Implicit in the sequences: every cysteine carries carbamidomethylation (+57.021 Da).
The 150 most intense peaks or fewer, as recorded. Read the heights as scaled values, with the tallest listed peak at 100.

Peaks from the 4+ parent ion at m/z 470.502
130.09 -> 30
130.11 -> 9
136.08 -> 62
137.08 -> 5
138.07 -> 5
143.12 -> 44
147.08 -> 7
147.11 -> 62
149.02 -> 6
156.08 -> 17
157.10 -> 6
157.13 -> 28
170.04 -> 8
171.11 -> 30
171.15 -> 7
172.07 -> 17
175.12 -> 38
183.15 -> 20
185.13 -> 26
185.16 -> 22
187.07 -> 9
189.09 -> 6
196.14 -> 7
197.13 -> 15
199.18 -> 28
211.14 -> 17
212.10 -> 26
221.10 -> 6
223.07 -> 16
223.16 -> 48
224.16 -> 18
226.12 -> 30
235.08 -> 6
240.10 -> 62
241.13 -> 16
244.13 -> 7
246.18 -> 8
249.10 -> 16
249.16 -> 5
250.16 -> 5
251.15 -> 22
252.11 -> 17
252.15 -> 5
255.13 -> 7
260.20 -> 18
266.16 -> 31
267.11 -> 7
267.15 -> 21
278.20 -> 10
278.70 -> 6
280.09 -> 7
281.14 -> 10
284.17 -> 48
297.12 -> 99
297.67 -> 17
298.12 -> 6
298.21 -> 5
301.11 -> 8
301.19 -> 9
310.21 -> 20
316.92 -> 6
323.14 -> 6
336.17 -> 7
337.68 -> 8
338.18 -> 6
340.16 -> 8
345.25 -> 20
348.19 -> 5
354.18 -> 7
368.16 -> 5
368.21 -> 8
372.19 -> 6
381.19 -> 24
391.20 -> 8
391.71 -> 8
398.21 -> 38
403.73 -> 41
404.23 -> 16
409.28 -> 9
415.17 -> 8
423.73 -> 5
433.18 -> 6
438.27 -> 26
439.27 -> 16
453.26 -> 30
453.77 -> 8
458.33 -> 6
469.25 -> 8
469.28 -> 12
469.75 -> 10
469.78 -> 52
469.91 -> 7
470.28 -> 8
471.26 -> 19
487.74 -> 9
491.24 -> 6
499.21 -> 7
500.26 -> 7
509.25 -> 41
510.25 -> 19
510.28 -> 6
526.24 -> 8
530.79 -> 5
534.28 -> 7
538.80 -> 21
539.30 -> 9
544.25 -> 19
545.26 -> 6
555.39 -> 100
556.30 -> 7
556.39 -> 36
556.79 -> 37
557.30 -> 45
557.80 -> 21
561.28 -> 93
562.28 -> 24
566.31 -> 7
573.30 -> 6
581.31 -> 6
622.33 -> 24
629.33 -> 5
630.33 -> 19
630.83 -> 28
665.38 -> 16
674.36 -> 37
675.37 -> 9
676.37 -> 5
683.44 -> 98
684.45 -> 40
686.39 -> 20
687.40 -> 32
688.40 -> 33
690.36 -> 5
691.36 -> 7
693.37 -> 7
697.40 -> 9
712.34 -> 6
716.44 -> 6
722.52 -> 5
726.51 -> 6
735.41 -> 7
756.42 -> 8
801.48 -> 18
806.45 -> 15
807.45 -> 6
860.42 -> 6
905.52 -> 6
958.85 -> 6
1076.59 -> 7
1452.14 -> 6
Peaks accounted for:
147.11 y1
284.17 y2
398.21 y3
561.28 y4
281.14 y4++
674.36 y5
337.68 y5++
860.42 y7
487.74 y8++
629.33 y11++
244.13 b2
372.19 b3
509.25 b4
255.13 b4++
622.33 b5
735.41 b6
368.21 b6++
806.45 b7
403.73 b7++
905.52 b8
453.26 b8++
510.28 b9++
1076.59 b10
538.80 b10++
130.09 y1-NH3
266.16 y2-H2O
267.15 y2-NH3
381.19 y3-NH3
544.25 y4-NH3
226.12 b2-H2O
354.18 b3-H2O
491.24 b4-H2O
298.21 int ILA
301.11 int NGE
391.20 int IYN
415.17 int YNH
136.08 immonium Y
137.08 immonium Y isotope
338.18 y5++ isotope
404.23 b7++ isotope
453.77 b8++ isotope
510.25 b4 isotope
539.30 b10++ isotope
545.26 y4-NH3 isotope
562.28 y4 isotope
675.37 y5 isotope
676.37 y5 2nd isotope
807.45 b7 isotope
Plausible peptides:
1. DKQHILAVNGEIYNHK: firm
Modifications: none; Monoisotopic mass: 1877.9748 Da; Explained intensity: 34%; Bond coverage: 14 of 15; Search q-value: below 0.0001; Residues the ladder does not order: D1-K2
Probable co-eluting peptide: EQGAPIVVK, charge 2, m/z 470.78; its peaks: y2 246.18, y3 345.25, y4 458.33, y5 555.39, y7 683.44

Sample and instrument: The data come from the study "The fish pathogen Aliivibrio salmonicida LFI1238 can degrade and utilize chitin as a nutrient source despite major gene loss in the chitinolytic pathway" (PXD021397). Source species: Aliivibrio salmonicida LFI1238. Recorded for this sample: strain: LFI1238; medium: minimal medium with 1% beta-chitin as sole carbon source; time: mid-exponential phase. The proteins had been digested by trypsin. Acquisition details: instrument Q Exactive, fragmentation HCD.